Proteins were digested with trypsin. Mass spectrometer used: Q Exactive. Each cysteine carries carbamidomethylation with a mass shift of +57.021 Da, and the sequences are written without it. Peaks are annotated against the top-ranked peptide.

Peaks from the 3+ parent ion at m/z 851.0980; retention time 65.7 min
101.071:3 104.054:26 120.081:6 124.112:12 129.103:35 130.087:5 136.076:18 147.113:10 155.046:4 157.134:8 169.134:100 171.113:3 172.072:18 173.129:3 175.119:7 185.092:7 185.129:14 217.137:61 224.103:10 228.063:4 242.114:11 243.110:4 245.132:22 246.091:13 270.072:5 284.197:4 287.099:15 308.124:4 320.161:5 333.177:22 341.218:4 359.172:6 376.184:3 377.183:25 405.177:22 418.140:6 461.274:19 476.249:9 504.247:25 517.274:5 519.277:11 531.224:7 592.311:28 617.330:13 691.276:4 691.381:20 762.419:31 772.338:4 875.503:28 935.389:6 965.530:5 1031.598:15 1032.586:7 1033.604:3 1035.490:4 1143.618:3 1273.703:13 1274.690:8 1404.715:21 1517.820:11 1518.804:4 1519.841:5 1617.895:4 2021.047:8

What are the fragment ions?
m/z 147.113: y1 +K
m/z 333.177: y3 +GE
m/z 461.274: y4 +K
m/z 592.311: y5 +M
m/z 691.381: y6 +V
m/z 762.419: y7 +A
m/z 875.503: y8 +I
m/z 1031.598: y10 +GV
m/z 1273.703: y12 +NQ
m/z 1404.715: y13 +M
m/z 1517.820: y14 +L
m/z 2021.047: y19
m/z 245.132: b2 +LM
m/z 359.172: b3 +N
m/z 531.224: b5 +GD
m/z 772.338: b8 +PSG
m/z 935.389: b9 +Y
m/z 129.103: y1-H2O
m/z 130.087: y1-NH3
m/z 217.137: a2
m/z 157.134: internal IA-CO
m/z 171.113: internal AV
m/z 172.072: internal NG
m/z 185.092: internal PS
m/z 185.129: internal IA
m/z 224.103: internal PSG-H2O
m/z 242.114: internal PSG
m/z 243.110: internal NQ
m/z 246.091: internal MN
m/z 284.197: internal VIA
m/z 287.099: internal NGD
m/z 308.124: internal SGY
m/z 320.161: internal GYV
m/z 341.218: internal GVIA
m/z 405.177: internal PSGY
m/z 418.140: internal MNGD
m/z 504.247: internal PSGYV
m/z 617.330: internal PSGYVL
m/z 101.071: Q immonium
m/z 104.054: M immonium
m/z 136.076: Y immonium

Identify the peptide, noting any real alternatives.
LMNGDPSGYVLMNQGVIAVMKGEK
Confidence: very high